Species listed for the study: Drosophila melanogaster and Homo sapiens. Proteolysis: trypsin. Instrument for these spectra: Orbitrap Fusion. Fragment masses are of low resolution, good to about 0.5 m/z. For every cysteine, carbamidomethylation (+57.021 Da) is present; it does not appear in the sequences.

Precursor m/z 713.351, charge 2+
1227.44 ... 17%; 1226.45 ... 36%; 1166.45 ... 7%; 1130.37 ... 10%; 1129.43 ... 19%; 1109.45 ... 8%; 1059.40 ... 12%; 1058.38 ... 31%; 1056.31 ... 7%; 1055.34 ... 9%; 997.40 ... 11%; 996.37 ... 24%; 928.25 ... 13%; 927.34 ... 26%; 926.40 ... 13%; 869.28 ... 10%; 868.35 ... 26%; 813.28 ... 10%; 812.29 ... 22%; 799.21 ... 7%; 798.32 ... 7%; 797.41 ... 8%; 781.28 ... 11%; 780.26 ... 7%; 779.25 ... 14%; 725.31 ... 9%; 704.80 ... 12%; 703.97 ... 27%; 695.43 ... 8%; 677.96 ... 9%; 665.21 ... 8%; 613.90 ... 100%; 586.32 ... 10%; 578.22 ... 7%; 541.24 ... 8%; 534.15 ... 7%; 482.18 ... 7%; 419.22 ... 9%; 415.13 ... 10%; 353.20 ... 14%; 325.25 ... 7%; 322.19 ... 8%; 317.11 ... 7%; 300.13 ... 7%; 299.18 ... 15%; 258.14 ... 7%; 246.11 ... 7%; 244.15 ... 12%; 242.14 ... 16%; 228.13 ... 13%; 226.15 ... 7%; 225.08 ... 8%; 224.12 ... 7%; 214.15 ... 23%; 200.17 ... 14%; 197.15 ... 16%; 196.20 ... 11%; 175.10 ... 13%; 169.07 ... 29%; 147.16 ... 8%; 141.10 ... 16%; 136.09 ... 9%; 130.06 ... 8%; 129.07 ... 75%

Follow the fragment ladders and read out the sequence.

For the precursor at m/z 713.351 in charge state 2+, the neutral mass is 1424.687 Da.

y ions read from the C-terminal end; the starting point is water plus a proton (19.018):
y1 175.10: +156.08 = R
y2 322.19: +147.09 = F
y4 578.22: +256.03 = possibly K/Q + K/Q
y5 725.31: +147.09 = F
y6 812.29: +86.98 = S
y7 927.34: +115.05 = D
y8 1058.38: +131.04 = M
y9 1129.43: +71.05 = A
y10 1226.45: +97.02 = P
Mass difference, last y ion to MH+: 199.24 = perhaps A + K/Q (order unknown)

These steps get as far as (199.24 Da)PAMDSF(256.03 Da)FR, leaving the gaps open.

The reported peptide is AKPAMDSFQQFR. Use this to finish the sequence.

199.24: AK, 199.132 by calculation
256.03: QQ, 256.117 by calculation
The whole peptide comes to 1424.687 Da, against 1424.687 measured.

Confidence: confident
Explained peaks:
175.10 y1
200.17 b2
322.19 y2
482.18 b5-NH3
578.22 y4
613.90 y10²⁺
677.96 y11²⁺
725.31 y5
812.29 y6
813.28 y6 13C
927.34 y7
928.25 y7 13C
1058.38 y8
1059.40 y8 13C
1129.43 y9
1130.37 y9 13C
1226.45 y10
1227.44 y10 13C